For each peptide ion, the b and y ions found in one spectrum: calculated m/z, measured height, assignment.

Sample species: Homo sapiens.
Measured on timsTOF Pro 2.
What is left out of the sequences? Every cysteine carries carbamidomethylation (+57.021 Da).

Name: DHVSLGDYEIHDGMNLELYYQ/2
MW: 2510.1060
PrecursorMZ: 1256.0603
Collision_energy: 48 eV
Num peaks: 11
253.093 697 b2
310.140 767 y2
352.162 883 b3
473.203 511 y3
552.278 232 b5
586.287 883 y4
724.326 674 b7
828.414 232 y6
1016.432 999 b9
1129.516 976 b10
1130.519 232 y9

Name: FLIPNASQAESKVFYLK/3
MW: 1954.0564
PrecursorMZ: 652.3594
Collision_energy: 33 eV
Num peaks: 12
260.197 564 y2
261.160 999 b2
423.260 475 y3
570.329 267 y4
669.397 267 y5
742.891 445 y13 2+
791.417 781 y14 2+
847.959 307 y15 2+
848.441 386 b15 2+
884.524 119 y7
1013.567 356 y8
1084.604 287 y9

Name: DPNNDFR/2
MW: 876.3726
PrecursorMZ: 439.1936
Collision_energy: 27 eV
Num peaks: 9
213.087 66 b2
322.187 947 y2
327.130 90 b3
437.214 311 y3
441.173 164 b4
551.257 660 y4
556.200 125 b5
665.300 999 y5
762.353 96 y6

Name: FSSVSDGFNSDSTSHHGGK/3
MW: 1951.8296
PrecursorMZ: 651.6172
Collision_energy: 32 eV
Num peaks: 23
235.108 248 b2
261.156 353 y3
322.140 166 b3
398.215 243 y4
405.696 193 y8 2+
421.208 270 b4
535.274 248 y5
563.747 337 y11 2+
622.306 155 y6
637.281 337 y12 2+
665.792 248 y13 2+
723.306 237 y14 2+
723.353 155 y7
766.822 944 y15 2+
810.385 199 y8
816.356 243 y16 2+
859.872 999 y17 2+
903.388 331 y18 2+
903.869 315 b18 2+
925.412 138 y9
1012.444 226 y10
1126.487 210 y11
1273.556 55 y12

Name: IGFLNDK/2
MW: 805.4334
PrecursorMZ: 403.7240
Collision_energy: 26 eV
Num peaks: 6
262.140 148 y2
318.181 213 b3
376.183 415 y3
489.267 470 y4
636.335 613 y5
693.357 999 y6

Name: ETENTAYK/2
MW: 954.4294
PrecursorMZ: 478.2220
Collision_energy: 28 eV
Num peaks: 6
310.176 220 y2
381.213 280 y3
482.261 168 y4
596.304 999 y5
725.346 233 y6
826.394 95 y7

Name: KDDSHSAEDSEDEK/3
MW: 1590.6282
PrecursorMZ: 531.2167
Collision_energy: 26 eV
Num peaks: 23
276.155 264 y2
292.127 659 b5 2+
335.643 509 b6 2+
359.156 217 b3
371.162 820 b7 2+
391.182 254 y3
435.683 396 b8 2+
446.188 452 b4
493.197 405 b9 2+
536.713 236 b10 2+
573.731 594 y10 2+
583.247 264 b5
601.234 547 b11 2+
607.257 452 y5
617.247 509 y11 2+
658.747 999 b12 2+
674.760 575 y12 2+
722.284 236 y6
732.274 443 y13 2+
741.316 226 b7
851.326 113 y7
922.364 264 y8
1009.396 104 y9

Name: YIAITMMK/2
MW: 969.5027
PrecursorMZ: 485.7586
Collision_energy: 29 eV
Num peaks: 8
277.155 229 b2
278.153 205 y2
348.192 287 b3
409.194 483 y3
510.241 500 y4
623.326 377 y5
694.363 999 y6
807.447 319 y7